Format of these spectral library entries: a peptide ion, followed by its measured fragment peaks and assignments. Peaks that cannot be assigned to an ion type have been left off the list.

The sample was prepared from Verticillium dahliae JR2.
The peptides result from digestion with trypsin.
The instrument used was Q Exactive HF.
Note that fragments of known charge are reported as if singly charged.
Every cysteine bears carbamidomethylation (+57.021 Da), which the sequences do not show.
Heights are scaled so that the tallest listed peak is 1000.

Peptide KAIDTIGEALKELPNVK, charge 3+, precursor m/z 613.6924
| 129.103 | 1000 | y1-H2O,
| 1839.056 | 920 | prec,
| 457.277 | 667 | y4,
| 1710.961 | 445 | y16,
| 1526.843 | 415 | y14,
| 827.491 | 413 | y7,
| 699.403 | 379 | b7,
| 1197.687 | 349 | y11,
| 1639.918 | 327 | y15,
| 147.113 | 243 | y1,
| 570.362 | 232 | y5,
| 1012.566 | 193 | b10,
| 212.103 | 186 | int. PN,
| 1411.805 | 164 | y13,
| 187.071 | 157 | int. GE,
| 899.486 | 155 | b9,
| 200.139 | 146 | b2,
| 130.087 | 146 | y1-NH3,
| 401.203 | 120 | int. AIDT,
| 940.586 | 117 | y8,
| 681.393 | 107 | b7-H2O,
| 183.113 | 105 | b2-NH3,
| 1011.609 | 101 | y9,
| 242.185 | 96 | int. LK,
| 246.181 | 95 | y2,
| 599.344 | 94 | y11^2+,
| 642.379 | 94 | b6,
| 797.435 | 91 | b15^2+,
| 313.225 | 79 | b3,
| 1310.777 | 64 | y12,
| 529.295 | 52 | b5,
| 311.172 | 52 | int. PNV,
| 1269.710 | 51 | b12
Chance of being right: 99%

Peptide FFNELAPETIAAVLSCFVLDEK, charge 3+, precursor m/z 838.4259
| 997.467 | 1000 | y8,
| 1110.550 | 580 | y9,
| 722.349 | 463 | b6,
| 504.266 | 415 | y4,
| 391.183 | 385 | y3,
| 1031.479 | 344 | b9-H2O,
| 910.431 | 313 | y7,
| 1144.570 | 261 | b10-H2O,
| 750.402 | 257 | y6,
| 1280.657 | 244 | y11,
| 276.156 | 242 | y2,
| 583.309 | 239 | int. PETIAA,
| 267.149 | 216 | a2,
| 310.139 | 215 | int. PET-H2O,
| 705.324 | 202 | b6-NH3,
| 1233.612 | 195 | b11,
| 512.273 | 169 | int. PETIA,
| 258.145 | 164 | y2-H2O,
| 1209.619 | 164 | y10,
| 603.336 | 160 | y5,
| 651.315 | 147 | b5,
| 1049.501 | 141 | b9,
| 328.150 | 139 | int. PET,
| 295.145 | 131 | b2,
| 1162.577 | 110 | b10,
| 357.177 | 107 | int. NEL,
| 1351.689 | 100 | y12,
| 538.228 | 100 | b4,
| 244.094 | 99 | int. NE,
| 227.103 | 91 | int. PE,
| 395.138 | 87 | int. SCF,
| 409.188 | 74 | b3
Chance of being right: 99%

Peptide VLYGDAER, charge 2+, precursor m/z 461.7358
| 185.165 | 1000 | a2,
| 710.311 | 993 | y6,
| 72.081 | 536 | imm V,
| 86.097 | 516 | imm L/I,
| 136.076 | 417 | imm Y,
| 547.247 | 345 | y5,
| 213.160 | 344 | b2,
| 175.119 | 284 | y1,
| 375.199 | 231 | y3,
| 158.093 | 73 | y1-NH3,
| 823.393 | 71 | y7,
| 84.045 | 63 | imm E-H2O,
| 490.226 | 61 | y4
Chance of being right: 99%

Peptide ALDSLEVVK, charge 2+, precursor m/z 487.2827
| 157.134 | 1000 | a2,
| 86.097 | 973 | imm L/I,
| 789.436 | 490 | y7,
| 129.102 | 447 | y1-H2O,
| 185.129 | 271 | b2,
| 72.081 | 236 | imm V,
| 147.113 | 171 | y1,
| 674.407 | 149 | y6,
| 445.193 | 146 | int. DSLE,
| 84.081 | 144 | imm K-NH3,
| 246.181 | 111 | y2,
| 88.040 | 99 | imm D,
| 130.086 | 83 | y1-NH3,
| 201.124 | 76 | int. SL,
| 345.248 | 74 | y3,
| 102.055 | 60 | imm E,
| 84.045 | 57 | imm E-H2O,
| 229.118 | 56 | int. LD,
| 474.290 | 49 | y4,
| 183.113 | 47 | int. SL-H2O,
| 300.156 | 46 | b3,
| 330.165 | 40 | int. SLE
Chance of being right: 99%

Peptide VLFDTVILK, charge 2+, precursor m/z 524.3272
| 185.165 | 1000 | a2,
| 86.097 | 915 | imm L/I,
| 835.494 | 532 | y7,
| 213.160 | 291 | b2,
| 120.081 | 225 | imm F,
| 688.421 | 165 | y6,
| 173.128 | 156 | int. TV-CO,
| 201.123 | 143 | int. TV,
| 373.281 | 141 | y3,
| 573.401 | 133 | y5,
| 147.113 | 126 | y1,
| 260.197 | 121 | y2,
| 129.102 | 98 | y1-H2O,
| 463.217 | 92 | int. FDTV,
| 364.149 | 80 | int. FDT,
| 576.304 | 80 | b5,
| 948.573 | 73 | y8,
| 233.165 | 62 | int. LF-CO,
| 84.082 | 58 | imm K-NH3,
| 429.235 | 55 | int. DTVI,
| 316.151 | 53 | int. DTV,
| 558.293 | 51 | b5-H2O,
| 376.186 | 48 | int. LFD,
| 130.087 | 48 | y1-NH3,
| 548.306 | 43 | a5,
| 261.160 | 39 | int. LF,
| 346.138 | 37 | int. FDT-H2O
Chance of being right: 99%

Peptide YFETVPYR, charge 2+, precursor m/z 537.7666
| 136.076 | 1000 | imm Y,
| 283.144 | 986 | a2,
| 764.393 | 792 | y6,
| 120.081 | 467 | imm F,
| 635.351 | 415 | y5,
| 435.235 | 373 | y3,
| 175.119 | 232 | y1,
| 418.209 | 194 | y3-NH3,
| 911.462 | 182 | y7,
| 311.140 | 177 | b2,
| 534.302 | 105 | y4,
| 746.386 | 102 | y6-H2O,
| 249.124 | 56 | int. FE-CO,
| 277.118 | 51 | int. FE
Chance of being right: 99%